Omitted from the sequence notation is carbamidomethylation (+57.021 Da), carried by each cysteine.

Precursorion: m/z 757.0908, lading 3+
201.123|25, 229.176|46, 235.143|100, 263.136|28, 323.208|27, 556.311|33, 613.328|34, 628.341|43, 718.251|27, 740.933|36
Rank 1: YVNLGIEPPKGVLLYGPPGTGK (prob. 60%)
What each peak is:
ion	m/z
a2	235.143
b2	263.136
int(PPK)	323.208
y6	556.311
y7	613.328
y15^2+	740.933

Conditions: The sample was obtained from Caenorhabditis elegans. Recorded for this sample: material: whole animals, neuronal proteins labelled by TurboID; genotype: pan-neuronal pkc-1(A160E) gain of function; pan-neuronal TurboID; time: young adult; extract: streptavidin-enriched proteins, total peptides. Cleaved with trypsin. Acquired on Q Exactive HF with HCD.